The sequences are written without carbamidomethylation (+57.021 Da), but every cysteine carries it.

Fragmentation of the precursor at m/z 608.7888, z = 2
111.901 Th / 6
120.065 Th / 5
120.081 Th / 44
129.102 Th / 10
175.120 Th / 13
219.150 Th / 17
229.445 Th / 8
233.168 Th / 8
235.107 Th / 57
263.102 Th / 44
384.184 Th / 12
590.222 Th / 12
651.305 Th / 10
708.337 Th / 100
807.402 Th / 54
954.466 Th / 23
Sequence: DFFVGYSPER
Est. probability: 99%
Formula: C57H77N13O17
Monoisotopic mass: 1215.5560 Da
Matched intensity: 84%
Cleavages seen: 5 of 9
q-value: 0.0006
Observed mass: 1215.563 Da
Identified fragments: 120.08 (imm F) | 175.12 (y1) | 235.11 (a2) | 263.10 (b2) | 384.18 (y3-NH3) | 651.31 (y5) | 708.34 (y6) | 807.40 (y7) | 954.47 (y8)

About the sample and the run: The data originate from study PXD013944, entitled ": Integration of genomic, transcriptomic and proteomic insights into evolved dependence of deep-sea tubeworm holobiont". Experimental condition: organism: Paraescarpia echinospica with endosymbiont; material: trophosome; setting: deep-sea cold seep. Enzyme: trypsin. MS instrument: LTQ Orbitrap.